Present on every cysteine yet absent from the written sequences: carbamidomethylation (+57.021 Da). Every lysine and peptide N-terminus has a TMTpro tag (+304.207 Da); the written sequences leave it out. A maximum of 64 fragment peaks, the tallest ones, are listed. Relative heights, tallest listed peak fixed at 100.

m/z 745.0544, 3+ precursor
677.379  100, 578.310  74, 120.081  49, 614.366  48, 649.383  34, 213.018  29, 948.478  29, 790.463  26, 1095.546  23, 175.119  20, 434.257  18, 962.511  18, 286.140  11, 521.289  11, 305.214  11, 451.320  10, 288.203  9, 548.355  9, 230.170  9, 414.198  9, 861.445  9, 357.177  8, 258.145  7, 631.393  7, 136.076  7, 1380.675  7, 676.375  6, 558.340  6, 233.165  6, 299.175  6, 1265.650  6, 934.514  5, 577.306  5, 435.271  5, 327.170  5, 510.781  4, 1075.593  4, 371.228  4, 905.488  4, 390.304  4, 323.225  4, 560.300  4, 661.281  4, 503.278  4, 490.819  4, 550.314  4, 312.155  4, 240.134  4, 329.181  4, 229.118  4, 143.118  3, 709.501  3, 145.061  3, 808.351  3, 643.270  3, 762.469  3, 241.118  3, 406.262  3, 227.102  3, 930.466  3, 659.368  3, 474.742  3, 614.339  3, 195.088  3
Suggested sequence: ESGVINGLFSDDM(ox)LFLR
Posterior probability: 99%
Close rivals: none in contention
Backbone bonds with an ion: 9 of 16
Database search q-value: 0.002
Residues the ladder does not order: N6-M13
Peak assignments: 120.081 (imm. F), 145.061 (internal SG), 175.119 (y1), 288.203 (y2), 305.214 (tag ion), 406.262 (a1), 434.257 (b1), 435.271 (y3), 503.278 (b2-H2O), 521.289 (b2), 548.355 (y4), 550.314 (a3), 560.300 (b3-H2O), 578.310 (b3), 631.393 (y5-CH4SO), 649.383 (a4), 659.368 (b4-H2O), 677.379 (b4), 762.469 (a5), 790.463 (b5), 861.445 (y7-CH4SO), 948.478 (y8-CH4SO), 1095.546 (y9-CH4SO), 1265.650 (y11-CH4SO)

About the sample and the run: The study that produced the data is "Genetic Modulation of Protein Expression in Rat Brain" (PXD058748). Derived from Rattus norvegicus. Conditions of this sample: material: whole brain. Digestion enzyme: trypsin. Spectra were acquired by HCD fragmentation; the instrument was Orbitrap Fusion.